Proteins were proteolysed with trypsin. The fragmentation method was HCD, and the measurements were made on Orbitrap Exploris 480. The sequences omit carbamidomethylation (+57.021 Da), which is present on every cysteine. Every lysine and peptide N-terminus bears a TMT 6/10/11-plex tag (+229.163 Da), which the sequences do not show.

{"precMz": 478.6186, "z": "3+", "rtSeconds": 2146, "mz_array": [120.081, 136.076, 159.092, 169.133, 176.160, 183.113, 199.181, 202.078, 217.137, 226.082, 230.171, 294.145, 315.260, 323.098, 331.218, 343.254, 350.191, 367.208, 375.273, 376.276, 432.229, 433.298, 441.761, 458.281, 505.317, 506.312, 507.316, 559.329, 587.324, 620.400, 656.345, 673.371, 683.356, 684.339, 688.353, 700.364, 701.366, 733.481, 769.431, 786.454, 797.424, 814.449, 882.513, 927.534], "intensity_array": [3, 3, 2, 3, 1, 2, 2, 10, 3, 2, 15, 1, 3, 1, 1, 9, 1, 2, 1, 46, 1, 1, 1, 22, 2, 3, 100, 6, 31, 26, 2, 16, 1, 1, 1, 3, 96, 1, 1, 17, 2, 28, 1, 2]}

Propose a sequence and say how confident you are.
IDENLLMK
Conf.: very high
Next best: none

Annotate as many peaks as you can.
y1 = 376.28, y2 = 507.32, y3 = 620.40, y4 = 733.48, b1 = 343.25, b2 = 458.28, b3 = 587.32, b4 = 701.37, b5 = 814.45, b6 = 927.53, b4-H2O = 683.36, b4-NH3 = 684.34, b5-NH3 = 797.42, a1 = 315.26, a3 = 559.33, a4 = 673.37, a5 = 786.45, tag ion = 230.17

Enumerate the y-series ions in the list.
y1, y2, y3 and y4.